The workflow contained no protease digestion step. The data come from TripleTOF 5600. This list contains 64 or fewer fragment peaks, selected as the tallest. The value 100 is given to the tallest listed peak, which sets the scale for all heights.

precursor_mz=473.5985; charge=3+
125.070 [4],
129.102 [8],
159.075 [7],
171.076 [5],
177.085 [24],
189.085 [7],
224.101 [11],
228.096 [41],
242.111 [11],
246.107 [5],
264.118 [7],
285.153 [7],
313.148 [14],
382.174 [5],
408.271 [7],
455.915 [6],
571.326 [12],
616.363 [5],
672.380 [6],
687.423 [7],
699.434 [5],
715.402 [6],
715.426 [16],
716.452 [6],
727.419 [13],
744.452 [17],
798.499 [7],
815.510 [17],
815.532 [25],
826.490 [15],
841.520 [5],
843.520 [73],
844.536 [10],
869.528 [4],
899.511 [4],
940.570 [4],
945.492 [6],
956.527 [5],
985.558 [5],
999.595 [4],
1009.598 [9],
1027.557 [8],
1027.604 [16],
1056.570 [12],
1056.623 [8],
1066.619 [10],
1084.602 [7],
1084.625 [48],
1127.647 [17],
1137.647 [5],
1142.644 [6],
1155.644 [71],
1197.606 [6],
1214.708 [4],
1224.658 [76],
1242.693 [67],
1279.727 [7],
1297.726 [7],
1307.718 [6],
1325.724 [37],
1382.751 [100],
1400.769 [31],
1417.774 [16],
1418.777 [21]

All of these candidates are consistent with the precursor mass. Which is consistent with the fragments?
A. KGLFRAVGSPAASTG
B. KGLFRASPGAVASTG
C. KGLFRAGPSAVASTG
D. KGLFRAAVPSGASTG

Answer: D, KGLFRAAVPSGASTG.

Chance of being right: 0.99
Marked peaks:
159.08 → y2-H2O
171.08 → int ST-H2O
177.09 → y2
189.09 → int ST
224.10 → int PSG-H2O
242.11 → int PSG
246.11 → y3-H2O
264.12 → y3
313.15 → int PSGA
672.38 → b14++
716.45 → a7
727.42 → b7-NH3
744.45 → b7
826.49 → b8-NH3
843.52 → b8
940.57 → b9
1009.60 → b10-H2O
1027.60 → b10
1056.62 → a11
1066.62 → b11-H2O
1084.63 → b11
1137.65 → b12-H2O
1242.69 → b13
1325.72 → b14-H2O
1418.78 → p